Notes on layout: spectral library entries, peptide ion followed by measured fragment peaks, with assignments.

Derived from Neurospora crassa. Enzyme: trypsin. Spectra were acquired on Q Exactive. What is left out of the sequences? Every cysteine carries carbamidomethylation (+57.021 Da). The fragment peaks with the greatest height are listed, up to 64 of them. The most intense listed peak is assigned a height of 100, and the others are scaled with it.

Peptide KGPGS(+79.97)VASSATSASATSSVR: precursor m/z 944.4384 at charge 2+
110.072   17; 112.051   62; 129.103   45; 130.087   4; 136.062   82; 141.102   4; 147.113   9; 152.057   83; 169.097   4 "b2-17"; 169.134   4
175.119   32 "y1"; 197.129   4; 199.108   5; 208.324   15; 261.155   4; 272.171   9; 295.148   8; 295.182   4; 297.193   4; 306.048   8
312.049   31; 323.173   8 "b4-17"; 330.061   14; 340.198   4 "b4"; 359.205   7; 380.194   9; 393.129   12; 439.103   31; 451.237   16; 457.112   5
508.286   7 "b6-98"; 528.289   18; 554.310   9; 668.865   5; 679.851   5; 707.369   9 "y7"; 726.391   27; 802.897   12 "y18-98^2"; 831.404   16 "y19-98^2"; 837.418   12
846.430   43; 855.431   10; 855.937   11; 862.452   5; 862.947   13; 865.437   10 "y9"; 871.958   11; 886.447   23; 894.947   12; 895.451   100 "parent-98^2"
904.457   13; 905.449   5; 966.489   10 "y10"; 1037.530   5 "y11"; 1090.594   5; 1124.561   10 "y12"; 1152.599   4; 1193.580   8 "y13-18"; 1211.588   17 "y13"; 1213.613   5
1221.641   4; 1282.624   25 "y14"; 1381.677   5; 1397.698   11
Confidence in the match: good

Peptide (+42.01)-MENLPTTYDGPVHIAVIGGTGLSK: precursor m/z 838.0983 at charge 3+
101.071   9; 102.056   29 "imm E"; 104.053   19 "imm M"; 110.072   22 "imm H"; 120.081   37; 129.103   43 "y1-18"; 130.087   16 "y1-17"; 136.076   30 "imm Y"; 146.064   30 "a1"; 147.114   14 "y1"
159.092   13; 171.114   17 "internal-AV"; 174.059   63 "b1"; 175.120   27; 181.098   10 "internal-PT-18"; 184.074   46; 185.166   23 "internal-VI-28"; 186.088   9; 187.144   9; 197.129   17 "internal-PV"
198.088   10 "internal-GGT-18"; 199.108   15 "internal-PT"; 199.181   14; 200.140   17 "internal-NL-28"; 201.123   10 "internal-LS"; 213.160   21 "internal-VI"; 214.156   19; 216.099   21 "internal-GGT"; 216.135   10 "y2-18"; 226.083   75 "internal-EN-18"
228.135   9 "internal-NL"; 230.114   10; 234.145   29 "y2"; 242.151   11; 244.093   100 "internal-EN"; 282.146   22; 294.145   14; 303.102   48 "b2"; 312.155   10; 313.188   10
372.123   16; 389.149   10 "a3"; 404.252   13 "y4"; 417.145   59 "b3"; 530.231   21 "b4"; 562.319   9 "y6"; 578.245   19 "internal-PTTYD"; 619.341   41 "y7"; 703.911   9; 732.431   20 "y8"
802.441   21; 829.921   11; 842.467   14 "y17^2"; 902.531   38 "y10"; 917.475   19; 943.472   12; 968.450   12; 992.034   19 "y20^2"; 1015.622   13 "y11"; 1103.555   26
1152.688   16 "y12"; 1251.623   11; 1364.690   14; 1405.803   10 "y15"
Confidence in the match: firm

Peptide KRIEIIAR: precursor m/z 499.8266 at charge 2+
110.072   36; 112.087   9 "imm R-17"; 114.066   5; 115.087   16; 115.132   4; 116.071   6; 116.382   4; 129.103   38; 136.076   17; 141.103   5
141.306   4; 143.010   4; 157.110   5 "y1-18"; 158.093   26 "y1-17"; 175.120   100 "y1"; 185.104   19; 193.099   6; 209.129   8; 226.155   4; 229.131   8 "y2-17"
243.135   5 "internal-IE"; 246.156   5 "y2"; 251.150   6; 251.371   4; 268.178   27 "b2-17"; 272.173   21; 285.204   15 "b2"; 320.715   5 "b5^2"; 356.219   5 "internal-IEI"; 359.246   4 "y3"
363.757   5; 435.781   23 "y7^2"; 472.323   26 "y4"; 491.316   44 "parent-17^2"; 527.330   28 "b4"; 601.367   20 "y5"; 623.384   6 "b5-17"; 640.419   18 "b5"; 714.453   60 "y6"; 725.503   14 "a6"
753.499   19 "b6"; 796.539   18 "a7"; 824.542   20 "b7"; 842.547   7; 853.528   9 "y7-17"
Confidence in the match: firm

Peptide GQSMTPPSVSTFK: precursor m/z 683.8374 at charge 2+
101.072   13 "imm Q"; 104.053   7 "imm M"; 110.072   10; 120.081   17 "imm F"; 129.067   13; 129.103   34 "y1-18"; 130.087   6 "y1-17"; 136.076   10; 141.066   7; 147.113   13 "y1"
152.034   8; 158.093   7 "a2"; 169.061   33 "b2-17"; 171.113   8; 175.120   35; 183.150   8; 186.088   50 "b2"; 191.084   7 "internal-SM-28"; 199.072   4; 199.181   9
211.145   15; 213.087   7; 219.080   9 "internal-SM"; 233.095   6 "internal-MT"; 238.082   10; 255.109   28 "b3-18"; 256.093   11 "b3-17"; 260.196   8; 273.120   27 "b3"; 282.145   7 "internal-PPS"
294.182   6 "y2"; 311.139   11; 320.126   9 "internal-SMT"; 324.229   6; 325.229   7; 353.218   7; 356.156   4; 381.212   9 "internal-PPSV"; 395.228   9 "y3"; 396.229   11
412.182   6; 423.224   10 "y8-17^2"; 424.225   12; 431.736   9 "y8^2"; 468.244   9 "internal-PPSVS"; 470.337   12; 471.338   39; 482.261   22 "y4"; 509.310   7; 537.309   7
551.285   10; 567.327   6; 569.291   4 "internal-PPSVST"; 581.329   4 "y5"; 665.411   7; 666.403   13; 688.360   7; 734.377   12; 765.416   27 "y7"; 844.446   9
862.468   100 "y8"; 963.516   18 "y9"; 964.499   8; 1181.570   7
Confidence in the match: firm

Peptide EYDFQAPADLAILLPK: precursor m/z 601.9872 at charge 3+
101.072   14 "imm Q"; 102.056   10 "a1"; 110.072   10; 120.081   100 "imm F"; 129.103   30 "y1-18"; 130.087   9 "y1-17"; 136.076   34 "imm Y"; 141.103   16 "internal-AP-28"; 143.082   9; 143.118   8
147.113   22 "y1"; 157.134   10 "internal-LA-28"; 159.092   13; 165.103   6; 169.098   15 "internal-AP"; 175.120   14; 183.150   8; 184.074   30; 185.129   15 "internal-LA"; 187.145   12
191.086   7; 199.181   9 "internal-IL-28"; 201.124   17 "internal-DL-28"; 215.139   7; 226.156   20 "y2-18"; 227.177   9 "internal-IL"; 229.118   7 "internal-DL"; 235.108   15 "internal-DF-28"; 243.133   6; 244.166   97 "y2"
247.108   24; 263.103   8 "internal-DF"; 265.119   13 "a2"; 275.104   17 "b2-18"; 276.134   18 "internal-FQ"; 284.125   48 "internal-PAD"; 288.204   12; 298.213   27 "internal-LAI"; 300.155   10 "internal-ADL"; 355.163   12 "internal-APAD"
357.251   21 "y3"; 369.216   6; 390.131   24 "b3-18"; 391.169   7; 397.210   10 "internal-PADL"; 408.143   8 "b3"; 411.300   10 "internal-LAIL"; 413.240   15 "internal-DLAI"; 468.247   19 "internal-PADLA"; 470.334   12 "y4"
509.204   10; 526.330   12; 537.201   12 "b4-18"; 581.329   13 "internal-PADLAI"; 583.418   16 "y5"; 631.380   12; 654.457   22 "y6"; 694.420   10; 736.297   12 "b6-18"; 754.302   8 "b6"
760.421   16; 882.568   9 "y8"; 953.611   8 "y9"; 1050.668   6 "y10"
Confidence in the match: firm

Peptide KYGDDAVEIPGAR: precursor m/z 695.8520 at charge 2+
101.072   4; 101.108   4 "a1"; 110.072   38; 112.088   8 "imm R-17"; 115.087   9; 116.071   4; 129.103   100; 130.087   12; 136.076   26 "imm Y"; 141.103   4
147.113   12; 157.108   3 "y1-18"; 158.093   12 "y1-17"; 175.120   41 "y1"; 183.150   10 "internal-IP-28"; 199.109   10; 201.124   3; 204.135   3; 211.145   4 "internal-IP"; 215.139   4
226.120   3 "internal-PGA"; 227.104   7; 247.145   11; 252.110   3; 255.109   18; 264.172   4 "a2"; 273.121   5; 292.166   3 "b2"; 305.184   3; 309.158   6
326.173   7; 327.215   4; 340.199   4; 341.219   3; 343.199   4; 365.147   3; 383.205   18 "y4-17"; 400.231   31 "y4"; 454.232   23; 464.216   3 "b4"
468.248   8; 513.315   29 "y5"; 618.359   4; 637.838   31; 642.358   16 "y6"; 649.367   18; 686.845   8 "parent-18^2"; 741.423   9 "y7"; 746.419   7; 747.403   4
812.465   30 "y8"; 843.468   23; 876.441   10; 927.488   19 "y9"; 936.539   8; 942.430   3; 950.537   3; 951.035   4; 1005.503   9; 1019.062   9
1042.510   7 "y10"; 1099.542   51 "y11"; 1118.567   9; 1262.599   31 "y12"
Confidence in the match: firm